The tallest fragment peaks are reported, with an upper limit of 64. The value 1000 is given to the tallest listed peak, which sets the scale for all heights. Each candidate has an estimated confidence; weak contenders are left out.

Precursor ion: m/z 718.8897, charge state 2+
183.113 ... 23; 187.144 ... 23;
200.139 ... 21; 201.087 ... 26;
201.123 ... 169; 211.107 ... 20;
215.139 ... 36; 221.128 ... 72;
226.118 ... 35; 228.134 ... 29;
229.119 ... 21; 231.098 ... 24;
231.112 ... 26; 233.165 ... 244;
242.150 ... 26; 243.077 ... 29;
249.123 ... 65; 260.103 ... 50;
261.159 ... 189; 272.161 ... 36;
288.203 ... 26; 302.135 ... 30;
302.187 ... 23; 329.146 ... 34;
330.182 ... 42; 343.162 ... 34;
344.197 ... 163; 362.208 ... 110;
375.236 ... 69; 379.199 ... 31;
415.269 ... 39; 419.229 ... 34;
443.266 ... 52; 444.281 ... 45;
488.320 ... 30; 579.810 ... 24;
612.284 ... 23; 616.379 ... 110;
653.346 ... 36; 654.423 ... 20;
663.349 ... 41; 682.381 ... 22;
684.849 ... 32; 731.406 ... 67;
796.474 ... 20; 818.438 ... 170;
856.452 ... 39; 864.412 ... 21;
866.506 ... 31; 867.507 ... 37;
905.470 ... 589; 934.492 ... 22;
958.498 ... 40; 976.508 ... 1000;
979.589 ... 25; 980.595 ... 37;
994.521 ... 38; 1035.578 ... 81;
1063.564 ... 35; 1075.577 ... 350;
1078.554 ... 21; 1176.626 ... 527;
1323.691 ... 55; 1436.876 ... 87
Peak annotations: 183.113 -> int TV-18; 201.123 -> int TV; 221.128 -> int FT-28; 231.112 -> int FT-18; 233.165 -> a2; 242.150 -> int QI; 249.123 -> int FT; 261.159 -> b2; 272.161 -> int TVA; 288.203 -> y2; 344.197 -> b3-18; 362.208 -> b3; 375.236 -> y3; 419.229 -> int FTVA; 443.266 -> b4-18; 488.320 -> y4; 579.810 -> y11-18^2; 616.379 -> y5; 653.346 -> y12-18^2; 731.406 -> y6; 818.438 -> y7; 905.470 -> y8; 958.498 -> y9-18; 976.508 -> y9; 1075.577 -> y10; 1176.626 -> y11; 1323.691 -> y12
Proposed sequence: IFTVASSDQISLR (99%)
Elemental formula: C63H105N17O21
Mass error: -1.6 ppm
Share of listed intensity explained: 78%
Cleavages seen: 11 of 12
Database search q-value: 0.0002
Species: Saccharomyces cerevisiae
Neutral mass: 1435.765 Da
Residues the ladder does not order: L12-R13

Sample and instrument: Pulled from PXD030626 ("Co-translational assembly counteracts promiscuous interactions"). Organism of origin: Saccharomyces cerevisiae. Peptides were produced with trypsin as the protease. Instrument = Orbitrap Fusion Lumos. Processing: isotope clusters collapsed and converted to charge 1; other peaks left as measured.